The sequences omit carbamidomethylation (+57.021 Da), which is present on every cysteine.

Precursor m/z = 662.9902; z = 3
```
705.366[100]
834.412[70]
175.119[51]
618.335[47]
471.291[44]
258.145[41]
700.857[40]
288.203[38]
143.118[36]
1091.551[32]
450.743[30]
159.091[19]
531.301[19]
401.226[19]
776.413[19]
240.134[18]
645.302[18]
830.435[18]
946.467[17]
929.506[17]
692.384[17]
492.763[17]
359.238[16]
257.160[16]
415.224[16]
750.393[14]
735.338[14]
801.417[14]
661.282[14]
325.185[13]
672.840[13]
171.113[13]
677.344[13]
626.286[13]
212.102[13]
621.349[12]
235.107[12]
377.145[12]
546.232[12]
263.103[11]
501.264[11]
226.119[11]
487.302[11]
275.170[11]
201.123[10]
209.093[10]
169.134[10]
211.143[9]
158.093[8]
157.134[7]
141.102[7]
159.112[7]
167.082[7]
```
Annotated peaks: y1 = 175.12, y2 = 288.20, y4 = 531.30, y5 = 618.34, y6 = 705.37, y7 = 834.41, y10 = 1091.55, b2 = 171.11, b3 = 258.15, y1-NH3 = 158.09, b3-H2O = 240.13, a2 = 143.12, internal LS = 201.12, internal DF-CO = 235.11, internal DF = 263.10, internal NDF = 377.15, W immonium = 159.09
Top hit: GLSVNDFYSGLESSGWLR
Posterior probability: 0.99
Mods: none
Molecular formula: C89H131N23O29
Calculated mass: 1985.9483 Da
Error: +0.2 ppm
Cleavages seen: 9 of 17
Protein: Phosphatidylinositol-3,5-bisphosphate 3-phosphatase MTMR6 (MTMR6, Q9Y217)
Position in protein: 292-309
Taxon: Homo sapiens
Precursor neutral mass: 1985.949 Da

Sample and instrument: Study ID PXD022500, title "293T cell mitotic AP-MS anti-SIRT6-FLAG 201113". Sample origin: Homo sapiens. Sample conditions: strain: HEK293T; material: cells; treatment: paclitaxel (mitotic arrest); time: mitosis; medium: DMEM with 10% fetal bovine serum; extract: anti-FLAG immunoprecipitation, in-gel digest. The proteins underwent trypsin digestion. Measured on Q Exactive HF (HCD).